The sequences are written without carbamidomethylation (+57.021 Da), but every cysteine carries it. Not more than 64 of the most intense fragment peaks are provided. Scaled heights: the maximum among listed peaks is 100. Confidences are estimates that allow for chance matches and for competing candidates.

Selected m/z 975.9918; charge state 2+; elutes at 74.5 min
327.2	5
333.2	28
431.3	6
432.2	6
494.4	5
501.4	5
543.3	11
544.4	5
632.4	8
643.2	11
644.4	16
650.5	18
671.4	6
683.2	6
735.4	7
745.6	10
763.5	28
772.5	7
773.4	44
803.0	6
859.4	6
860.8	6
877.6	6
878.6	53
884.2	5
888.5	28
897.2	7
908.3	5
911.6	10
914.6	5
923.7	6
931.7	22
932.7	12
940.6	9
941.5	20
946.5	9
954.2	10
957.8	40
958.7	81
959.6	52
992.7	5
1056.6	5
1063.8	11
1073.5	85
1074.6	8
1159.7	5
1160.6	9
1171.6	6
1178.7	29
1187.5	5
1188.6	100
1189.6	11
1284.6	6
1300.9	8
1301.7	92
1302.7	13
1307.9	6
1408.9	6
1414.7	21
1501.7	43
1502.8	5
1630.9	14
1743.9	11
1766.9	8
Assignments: 543.3 [y4] | 644.4 [y5 +T] | 773.4 [y6 +E] | 888.5 [y7 +D] | 1073.5 [y9 +NA] | 1188.6 [y10 +D] | 1301.7 [y11 +I] | 1414.7 [y12 +I] | 1501.7 [y13 +S] | 1630.9 [y14 +E] | 1743.9 [y15 +L] | 650.5 [b6] | 763.5 [b7 +I] | 878.6 [b8 +D] | 992.7 [b9 +N] | 1063.8 [b10 +A] | 1178.7 [b11 +D] | 1307.9 [b12 +E] | 1408.9 [b13 +T] | 1766.9 [b16 +TQE] | 941.5 [y8-H2O] | 1056.6 [y9-NH3] | 1171.6 [y10-NH3] | 1284.6 [y11-NH3] | 632.4 [b6-H2O] | 745.6 [b7-H2O] | 1160.6 [b11-H2O] | 544.4 [y4 isotope] | 1074.6 [y9 isotope] | 1189.6 [y10 isotope] | 1302.7 [y11 isotope] | 1502.8 [y13 isotope]
Candidate: K[Label:13C(6)15N(2)]ALESIIDNADETTQER[Label:13C(6)15N(4)] (0.99)
Elemental formula: C67[13C]12H133N17[15N]6O33
Mass error: +1.5 ppm
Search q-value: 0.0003
From protein: 3-hydroxy-3-methylglutaryl coenzyme A synthase (mvaS, A0A0H3KAI2)
Location: 242-258
Species: Staphylococcus aureus
Precursor neutral mass: 1949.969 Da
Stretches of unproven order: K1-A2, T14-E16

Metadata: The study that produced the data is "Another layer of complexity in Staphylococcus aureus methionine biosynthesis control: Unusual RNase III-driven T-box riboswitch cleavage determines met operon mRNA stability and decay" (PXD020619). organism=Staphylococcus aureus subsp. aureus str. Newman. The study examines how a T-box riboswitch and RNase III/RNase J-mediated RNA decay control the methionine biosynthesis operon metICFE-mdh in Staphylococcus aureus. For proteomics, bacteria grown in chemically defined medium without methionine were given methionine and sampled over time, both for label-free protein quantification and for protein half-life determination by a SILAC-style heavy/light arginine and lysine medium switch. The digesting enzyme was trypsin. Tandem mass spectra were obtained by CID. Expect fragment mass errors of up to 0.5 m/z.